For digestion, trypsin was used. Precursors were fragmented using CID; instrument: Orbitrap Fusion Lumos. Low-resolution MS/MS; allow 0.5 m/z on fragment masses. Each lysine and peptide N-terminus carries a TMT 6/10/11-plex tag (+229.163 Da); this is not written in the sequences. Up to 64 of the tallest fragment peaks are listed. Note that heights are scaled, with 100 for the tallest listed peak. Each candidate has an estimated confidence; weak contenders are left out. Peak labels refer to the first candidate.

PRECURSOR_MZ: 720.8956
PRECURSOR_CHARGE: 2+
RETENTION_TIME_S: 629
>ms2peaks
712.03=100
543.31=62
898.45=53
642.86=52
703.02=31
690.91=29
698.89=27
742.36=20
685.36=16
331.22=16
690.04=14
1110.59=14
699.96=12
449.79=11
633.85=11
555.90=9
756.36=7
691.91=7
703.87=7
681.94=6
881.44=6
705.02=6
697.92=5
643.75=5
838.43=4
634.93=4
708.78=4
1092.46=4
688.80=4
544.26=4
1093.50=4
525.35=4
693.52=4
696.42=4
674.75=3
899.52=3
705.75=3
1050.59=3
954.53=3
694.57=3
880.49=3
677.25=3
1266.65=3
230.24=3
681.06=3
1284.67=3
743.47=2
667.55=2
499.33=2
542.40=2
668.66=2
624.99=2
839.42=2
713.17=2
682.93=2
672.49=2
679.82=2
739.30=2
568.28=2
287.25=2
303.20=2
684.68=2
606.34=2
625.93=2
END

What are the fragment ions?
303.20	a1
331.22	y3 or b1
449.79	y8++
525.35	b3-H2O
543.31	b3
544.26	b3 M+1
555.90	y10++ or b8++
633.85	b10++
685.36	y6
712.03	precursor-H2O++
756.36	b5
880.49	y8-H2O
881.44	y8-NH3
898.45	y8
899.52	y8 M+1
1110.59	y10 or b8
1266.65	b10

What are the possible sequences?
TPDGRPQEVGR (99%)

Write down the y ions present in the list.
y6 and y8.